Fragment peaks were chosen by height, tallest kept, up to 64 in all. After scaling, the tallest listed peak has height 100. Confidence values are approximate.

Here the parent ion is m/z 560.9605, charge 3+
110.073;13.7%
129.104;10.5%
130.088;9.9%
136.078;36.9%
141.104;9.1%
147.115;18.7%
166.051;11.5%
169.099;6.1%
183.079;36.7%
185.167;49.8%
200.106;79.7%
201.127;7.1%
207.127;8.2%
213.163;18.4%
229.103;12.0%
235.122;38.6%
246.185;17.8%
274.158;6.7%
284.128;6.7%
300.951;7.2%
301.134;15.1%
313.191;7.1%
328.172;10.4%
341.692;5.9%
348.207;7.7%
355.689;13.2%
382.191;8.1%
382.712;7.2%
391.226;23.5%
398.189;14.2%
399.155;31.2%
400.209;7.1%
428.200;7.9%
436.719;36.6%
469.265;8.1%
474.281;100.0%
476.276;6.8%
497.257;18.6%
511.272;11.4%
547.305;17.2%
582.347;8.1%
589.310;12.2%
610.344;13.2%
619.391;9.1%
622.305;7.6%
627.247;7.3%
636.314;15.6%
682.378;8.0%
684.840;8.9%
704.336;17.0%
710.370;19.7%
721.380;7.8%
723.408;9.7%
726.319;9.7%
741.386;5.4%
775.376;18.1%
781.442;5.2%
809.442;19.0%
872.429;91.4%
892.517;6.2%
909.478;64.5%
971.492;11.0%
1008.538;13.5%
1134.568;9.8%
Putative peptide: AQLPHYVPADDPMVK (99%)
Mods: none
Formula: C76H117N19O22S
Precursor mass error: +15.2 ppm
Protein: Dipeptidase PepV (pepV, A0AAW9K5N3)
Protein positions: 379-393
Neutral mass: 1679.860 Da
Order not shown by the fragments: A1-Q2, P12-M13
Peak labels: 110.073 = immonium H; 129.104 = y1-18; 130.088 = y1-17; 136.078 = immonium Y; 141.104 = int(PA-28); 147.115 = y1; 169.099 = int(PA); 183.079 = b2-17; 200.106 = b2; 207.127 = int(PH-28); 229.103 = int(PM); 235.122 = int(PH); 246.185 = y2; 274.158 = b5^2; 284.128 = int(PAD); 301.134 = int(HY); 313.191 = b3; 328.172 = int(PMV); 348.207 = int(LPH); 355.689 = b6^2; 398.189 = int(PHY); 399.155 = int(PADD); 436.719 = y8^2; 474.281 = y4; 497.257 = int(PHYV); 511.272 = int(LPHY); 547.305 = b5; 589.310 = y5; 636.314 = y11^2; 682.378 = a6; 684.840 = y12^2; 704.336 = y6; 710.370 = b6; 741.386 = y13^2; 775.376 = y7; 781.442 = a7; 809.442 = b7; 872.429 = y8; 971.492 = y9; 1134.568 = y10

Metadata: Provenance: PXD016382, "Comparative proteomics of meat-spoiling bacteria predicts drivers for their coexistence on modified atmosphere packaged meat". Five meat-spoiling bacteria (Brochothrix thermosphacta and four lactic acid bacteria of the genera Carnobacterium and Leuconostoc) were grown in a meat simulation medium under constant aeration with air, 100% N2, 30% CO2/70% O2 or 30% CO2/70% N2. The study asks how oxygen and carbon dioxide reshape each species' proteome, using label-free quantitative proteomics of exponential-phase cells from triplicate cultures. Conditions of this sample: material: bacterial cells; medium: meat simulation medium; time: exponential growth phase. Enzyme: trypsin. Instrument used: Q Exactive HF-X. Fragmentation used: HCD.